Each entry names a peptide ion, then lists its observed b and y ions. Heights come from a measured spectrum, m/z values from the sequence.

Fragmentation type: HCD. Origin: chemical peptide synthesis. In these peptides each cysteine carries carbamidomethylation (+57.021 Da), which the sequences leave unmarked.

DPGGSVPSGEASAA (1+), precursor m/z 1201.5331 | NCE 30
213.087   3 (b_2)
327.130   10 (b_4)
414.162   12 (b_5)
513.230   21 (b_6)
592.257   3 (y_7)
610.283   3 (b_7)
689.310   100 (y_8)
788.378   6 (y_9)
883.379   5 (b_10)
954.416   3 (b_11)

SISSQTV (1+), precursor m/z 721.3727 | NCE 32
118.086   19 (y_1)
201.123   100 (b_2)
219.134   25 (y_2)
288.155   54 (b_3)
347.193   18 (y_3)
375.187   10 (b_4)
434.225   6 (y_4)
503.246   43 (b_5)
521.257   8 (y_5)
604.294   16 (b_6)

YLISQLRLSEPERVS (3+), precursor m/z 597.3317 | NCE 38
205.118   2 (y_2)
277.155   27 (b_2)
294.161   2 (y_5++)
361.219   9 (y_3)
490.262   1 (y_4)
536.791   3 (y_9++)
587.315   25 (y_5)
593.333   6 (y_10++)
657.362   9 (y_11++)
700.878   62 (y_12++)
716.357   3 (y_6)
757.420   100 (y_13++)
803.389   7 (y_7)
813.962   21 (y_14++)
916.473   7 (y_8)

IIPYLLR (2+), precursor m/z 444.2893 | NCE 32
175.119   15 (y_1)
227.175   7 (b_2)
288.203   4 (y_2)
331.205   32 (y_5++)
401.287   23 (y_3)
487.292   1 (b_4)
564.350   33 (y_4)
661.403   100 (y_5)

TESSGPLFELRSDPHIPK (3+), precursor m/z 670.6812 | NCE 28
147.113   4 (y_1)
231.098   67 (b_2)
244.166   46 (y_2)
318.130   7 (b_3)
357.250   5 (y_3)
531.806   2 (y_9++)
591.361   49 (y_5)
596.328   1 (y_10++)
669.862   4 (y_11++)
726.404   3 (y_12++)
774.930   14 (y_13++)
803.441   19 (y_14++)
827.397   5 (b_15++)
846.957   19 (y_15++)
883.939   3 (b_16++)
890.473   100 (y_16++)
954.994   4 (y_17++)

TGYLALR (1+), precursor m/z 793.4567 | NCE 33
175.119   94 (y_1)
288.203   10 (y_2)
322.140   100 (b_3)
359.240   8 (y_3)
435.224   31 (b_4)
506.261   59 (b_5)
619.345   12 (b_6)

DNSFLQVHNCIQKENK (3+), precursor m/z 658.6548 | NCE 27
147.113   5 (y_1)
230.077   46 (b_2)
261.156   14 (y_2)
317.109   16 (b_3)
390.198   4 (y_3)
464.178   4 (b_4)
517.258   3 (y_8++)
518.293   6 (y_4)
577.262   4 (b_5)
585.788   23 (y_9++)
635.322   29 (y_10++)
646.352   7 (y_5)
699.351   43 (y_11++)
755.893   100 (y_12++)
759.436   2 (y_6)
829.428   56 (y_13++)
857.404   2 (b_14++)
872.944   74 (y_14++)
919.467   4 (y_7)
1033.510   7 (y_8)
1170.568   6 (y_9)
1269.637   3 (y_10)

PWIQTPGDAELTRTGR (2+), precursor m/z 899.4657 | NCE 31
175.119   15 (y_1)
232.140   4 (y_2)
284.139   100 (b_2)
333.188   9 (y_3)
397.223   29 (b_3)
452.254   11 (y_8++)
525.282   15 (b_4)
586.805   15 (y_11++)
626.330   14 (b_5)
637.328   8 (y_12++)
701.358   7 (y_13++)
703.421   8 (y_6)
757.900   19 (y_14++)
850.939   17 (y_15++)
895.431   15 (b_8)
903.501   51 (y_8)
1075.549   4 (y_10)
1172.602   28 (y_11)
1273.650   8 (y_12)
1401.708   5 (y_13)
1514.792   5 (y_14)
1623.812   3 (b_15)